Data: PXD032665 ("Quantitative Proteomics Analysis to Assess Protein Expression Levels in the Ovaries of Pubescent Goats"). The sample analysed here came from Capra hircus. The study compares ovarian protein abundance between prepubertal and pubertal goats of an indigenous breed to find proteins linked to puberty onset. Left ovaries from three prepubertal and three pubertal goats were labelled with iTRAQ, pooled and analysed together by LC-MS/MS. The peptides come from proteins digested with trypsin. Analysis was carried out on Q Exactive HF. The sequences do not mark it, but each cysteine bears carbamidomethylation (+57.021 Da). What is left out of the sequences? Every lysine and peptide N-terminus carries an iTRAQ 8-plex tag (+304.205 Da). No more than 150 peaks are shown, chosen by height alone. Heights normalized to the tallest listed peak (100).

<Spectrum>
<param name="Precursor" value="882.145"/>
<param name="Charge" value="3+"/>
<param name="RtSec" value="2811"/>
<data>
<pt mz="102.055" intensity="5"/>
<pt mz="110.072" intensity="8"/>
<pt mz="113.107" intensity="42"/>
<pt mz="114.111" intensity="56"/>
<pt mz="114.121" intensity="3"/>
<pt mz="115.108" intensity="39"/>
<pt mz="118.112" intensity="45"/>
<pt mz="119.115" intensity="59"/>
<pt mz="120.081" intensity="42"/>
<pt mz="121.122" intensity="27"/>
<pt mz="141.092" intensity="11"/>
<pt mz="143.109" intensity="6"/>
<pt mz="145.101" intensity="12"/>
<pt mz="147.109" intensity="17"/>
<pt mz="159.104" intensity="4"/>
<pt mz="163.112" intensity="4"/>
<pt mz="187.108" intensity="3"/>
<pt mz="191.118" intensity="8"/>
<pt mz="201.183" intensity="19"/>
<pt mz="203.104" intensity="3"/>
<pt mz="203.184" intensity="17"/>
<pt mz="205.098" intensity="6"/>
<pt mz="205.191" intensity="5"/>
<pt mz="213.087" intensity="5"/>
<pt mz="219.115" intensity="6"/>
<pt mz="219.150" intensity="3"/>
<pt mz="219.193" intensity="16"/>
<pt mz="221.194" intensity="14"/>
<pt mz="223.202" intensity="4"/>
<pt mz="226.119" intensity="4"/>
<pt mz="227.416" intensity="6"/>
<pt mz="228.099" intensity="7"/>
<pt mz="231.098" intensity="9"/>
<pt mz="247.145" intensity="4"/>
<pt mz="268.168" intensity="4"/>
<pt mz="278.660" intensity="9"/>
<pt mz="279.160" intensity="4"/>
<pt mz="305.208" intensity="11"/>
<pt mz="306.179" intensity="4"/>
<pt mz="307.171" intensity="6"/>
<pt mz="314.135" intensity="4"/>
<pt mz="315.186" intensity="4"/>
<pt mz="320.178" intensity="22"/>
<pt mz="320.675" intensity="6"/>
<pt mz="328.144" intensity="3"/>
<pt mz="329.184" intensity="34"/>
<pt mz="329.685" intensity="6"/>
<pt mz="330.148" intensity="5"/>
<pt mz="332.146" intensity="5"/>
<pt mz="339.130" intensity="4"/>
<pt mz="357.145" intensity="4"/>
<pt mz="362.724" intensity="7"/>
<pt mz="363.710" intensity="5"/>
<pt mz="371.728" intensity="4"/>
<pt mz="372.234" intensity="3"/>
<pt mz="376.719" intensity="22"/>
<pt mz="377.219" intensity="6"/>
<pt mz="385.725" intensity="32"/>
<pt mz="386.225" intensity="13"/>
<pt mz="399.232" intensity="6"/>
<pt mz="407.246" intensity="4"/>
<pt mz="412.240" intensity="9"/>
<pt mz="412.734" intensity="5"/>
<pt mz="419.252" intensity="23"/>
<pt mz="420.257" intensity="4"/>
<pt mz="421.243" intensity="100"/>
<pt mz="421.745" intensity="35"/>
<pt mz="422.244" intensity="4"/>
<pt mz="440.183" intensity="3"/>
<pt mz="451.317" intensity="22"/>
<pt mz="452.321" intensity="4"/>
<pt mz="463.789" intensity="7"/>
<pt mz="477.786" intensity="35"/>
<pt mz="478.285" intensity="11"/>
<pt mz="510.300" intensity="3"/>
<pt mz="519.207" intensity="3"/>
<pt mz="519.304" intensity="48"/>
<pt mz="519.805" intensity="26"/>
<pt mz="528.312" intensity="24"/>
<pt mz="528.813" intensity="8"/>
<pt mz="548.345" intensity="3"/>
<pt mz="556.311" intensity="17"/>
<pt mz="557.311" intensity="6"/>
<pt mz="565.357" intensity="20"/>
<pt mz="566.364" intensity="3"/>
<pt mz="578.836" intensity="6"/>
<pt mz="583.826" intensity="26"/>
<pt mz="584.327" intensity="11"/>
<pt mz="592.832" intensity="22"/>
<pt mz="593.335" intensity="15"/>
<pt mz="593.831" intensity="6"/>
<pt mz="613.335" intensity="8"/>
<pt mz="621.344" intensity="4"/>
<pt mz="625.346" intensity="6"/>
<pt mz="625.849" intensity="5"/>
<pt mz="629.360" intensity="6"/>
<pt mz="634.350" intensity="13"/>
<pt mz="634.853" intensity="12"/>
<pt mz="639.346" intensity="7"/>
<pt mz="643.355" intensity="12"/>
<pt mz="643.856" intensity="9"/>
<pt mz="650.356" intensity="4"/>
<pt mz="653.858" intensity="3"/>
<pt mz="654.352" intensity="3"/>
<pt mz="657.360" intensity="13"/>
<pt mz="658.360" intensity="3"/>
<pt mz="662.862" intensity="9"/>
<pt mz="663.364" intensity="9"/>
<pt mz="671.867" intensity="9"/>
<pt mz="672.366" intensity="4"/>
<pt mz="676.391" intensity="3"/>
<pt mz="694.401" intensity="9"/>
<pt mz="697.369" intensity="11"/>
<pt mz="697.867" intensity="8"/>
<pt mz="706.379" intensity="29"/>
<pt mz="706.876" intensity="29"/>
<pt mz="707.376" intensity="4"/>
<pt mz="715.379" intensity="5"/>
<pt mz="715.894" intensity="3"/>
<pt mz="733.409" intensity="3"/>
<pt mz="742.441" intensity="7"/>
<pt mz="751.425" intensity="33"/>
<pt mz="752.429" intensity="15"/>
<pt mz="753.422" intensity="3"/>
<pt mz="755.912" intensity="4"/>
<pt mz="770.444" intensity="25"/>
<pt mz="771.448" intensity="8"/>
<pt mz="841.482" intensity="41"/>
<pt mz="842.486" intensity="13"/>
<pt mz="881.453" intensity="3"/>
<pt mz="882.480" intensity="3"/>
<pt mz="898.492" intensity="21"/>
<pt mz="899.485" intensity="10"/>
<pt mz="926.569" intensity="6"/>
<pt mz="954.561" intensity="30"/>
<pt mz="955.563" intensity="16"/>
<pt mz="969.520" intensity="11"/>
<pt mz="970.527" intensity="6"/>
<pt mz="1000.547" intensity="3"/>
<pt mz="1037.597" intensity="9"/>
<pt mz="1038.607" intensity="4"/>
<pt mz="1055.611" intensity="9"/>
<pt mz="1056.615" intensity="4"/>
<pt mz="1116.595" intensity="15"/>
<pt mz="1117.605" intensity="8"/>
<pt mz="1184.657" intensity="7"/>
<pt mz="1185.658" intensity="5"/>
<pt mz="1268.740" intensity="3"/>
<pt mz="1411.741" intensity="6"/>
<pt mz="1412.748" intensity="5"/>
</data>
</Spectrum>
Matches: {"NHTLALTETGSVFAFGENK": "almost certain, 99%"}
Modifications: only the fixed ones | Elemental formula: C104[13C]14H186N30[15N]2O36 | Theoretical neutral mass: 2643.4118 Da | Share of listed intensity explained: 79% | Backbone bonds with an ion: 18 of 18 | Neutral mass: 2643.413 Da
Fragment matches: b5^2 = 421.243; tag reporter = 119.115; tag reporter = 114.111; b7-H2O^2 = 519.304; tag reporter = 118.112; tag reporter = 113.107; b5 = 841.482; tag reporter = 115.108; b5^2 isotope = 421.745; b6^2 = 477.786; b3^2 = 329.184; y4 = 751.425; b4^2 = 385.725; b6 = 954.561; b11-H2O^2 = 706.379; b11-H2O^2 isotope = 706.876; tag reporter = 121.122; b8-H2O^2 = 583.826; b7-H2O^2 isotope = 519.805; b4 = 770.444; b7^2 = 528.312; b1 = 419.252; b8^2 = 592.832; b4-H2O^2 = 376.719; b3-H2O^2 = 320.178; y1 = 451.317; y5 = 898.492; y2 = 565.357; b2 = 556.311; b6 isotope = 955.563; y4 isotope = 752.429; b8^2 isotope = 593.335; y7 = 1116.595; b5 isotope = 842.486; b3 = 657.360; b9-H2O^2 = 634.350; b4^2 isotope = 386.225; b9^2 = 643.355; b9-H2O^2 isotope = 634.853; b8-H2O^2 isotope = 584.327; b6^2 isotope = 478.285; y6 = 969.520; int TE = 231.098; b7-H2O = 1037.597; b10-H2O^2 = 662.862; b5-H2O^2 = 412.240; b7 = 1055.611; b10-H2O^2 isotope = 663.364; b2^2 = 278.660; b9^2 isotope = 643.856; y3 = 694.401; b10^2 = 671.867; immonium H = 110.072; y7 isotope = 1117.605; b4 isotope = 771.448; b7^2 isotope = 528.813; b3-H2O = 639.346; b8 = 1184.657; b3-NH3^2 = 320.675; a3 = 629.360; b11-H2O = 1411.741; b3^2 isotope = 329.685; b4-H2O^2 isotope = 377.219; y6 isotope = 970.527; b2 isotope = 557.311; b8^2 2nd isotope = 593.831; int FG = 205.098; a6 = 926.569; b11^2 = 715.379; int TET = 332.146; b8 isotope = 1185.658; b5-NH3^2 = 412.734; b11-H2O isotope = 1412.748; immonium E = 102.055; int TE-H2O = 213.087; b11-H2O^2 2nd isotope = 707.376; b12-H2O^2 = 755.912; b10^2 isotope = 672.366; b7 isotope = 1056.615; int VF = 247.145; b7-H2O isotope = 1038.607; b2^2 isotope = 279.160; b1 isotope = 420.257; int TET-H2O = 314.135; y1 isotope = 452.321; b5^2 2nd isotope = 422.244; y2 isotope = 566.364; y4-H2O = 733.409; tag reporter = 114.121; b4-NH3 = 753.422; int VF-CO = 219.150; b3 isotope = 658.360; y3-H2O = 676.391; int SV = 187.108; int TE-CO = 203.104